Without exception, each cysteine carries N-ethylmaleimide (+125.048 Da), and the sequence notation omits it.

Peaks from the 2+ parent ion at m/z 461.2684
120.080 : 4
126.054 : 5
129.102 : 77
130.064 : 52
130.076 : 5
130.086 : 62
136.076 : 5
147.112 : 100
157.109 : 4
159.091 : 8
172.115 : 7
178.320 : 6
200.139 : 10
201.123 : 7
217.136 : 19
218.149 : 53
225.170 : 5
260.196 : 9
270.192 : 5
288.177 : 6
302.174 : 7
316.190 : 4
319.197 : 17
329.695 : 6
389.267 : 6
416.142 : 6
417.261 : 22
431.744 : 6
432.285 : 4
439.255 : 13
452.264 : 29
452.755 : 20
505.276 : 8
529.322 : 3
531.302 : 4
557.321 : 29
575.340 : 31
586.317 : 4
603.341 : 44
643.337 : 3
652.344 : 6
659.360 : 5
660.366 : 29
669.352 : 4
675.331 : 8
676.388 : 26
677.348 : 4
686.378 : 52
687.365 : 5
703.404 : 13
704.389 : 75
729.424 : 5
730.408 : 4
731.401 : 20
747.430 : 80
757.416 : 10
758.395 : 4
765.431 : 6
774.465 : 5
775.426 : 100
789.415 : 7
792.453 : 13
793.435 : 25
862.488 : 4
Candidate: RLFWTAK
Confidence in the match: confident, 99%
PTMs: none
Monoisotopic mass: 920.5232 Da
Matched intensity: 69%
Backbone bonds with an ion: 6 of 6
Neutral mass: 920.522 Da
Order not fixed by the main ion series: none
Annotation: immonium F 120.080 | y1-H2O 129.102 | y1-NH3 130.086 | y1 147.112 | immonium W 159.091 | y2-H2O 200.139 | y2-NH3 201.123 | y2 218.149 | b2 270.192 | b4++ 302.174 | y3 319.197 | a3 389.267 | b3 417.261 | prec-H2O++ 452.264 | prec-NH3++ 452.755 | y4 505.276 | b4-NH3 586.317 | b4 603.341 | y5 652.344 | a5 676.388 | b5-H2O 686.378 | b5-NH3 687.365 | b5 704.389 | a6 747.430 | b6-H2O 757.416 | b6-NH3 758.395 | y6 765.431 | b6 775.426

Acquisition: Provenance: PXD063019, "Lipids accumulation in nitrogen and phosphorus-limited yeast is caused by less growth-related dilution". Species in the dataset: Yarrowia lipolytica and Rhodotorula toruloides. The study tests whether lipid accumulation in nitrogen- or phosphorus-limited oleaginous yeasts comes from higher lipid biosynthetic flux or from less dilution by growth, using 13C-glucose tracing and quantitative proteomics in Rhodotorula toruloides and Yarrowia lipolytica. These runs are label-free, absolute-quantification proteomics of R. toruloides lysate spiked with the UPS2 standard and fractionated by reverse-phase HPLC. Experimental condition: strain: IFO0880; material: cells; method: label-free data-dependent acquisition, Orbitrap Fusion Lumos. The sample was digested using trypsin. Fragmentation mode: HCD.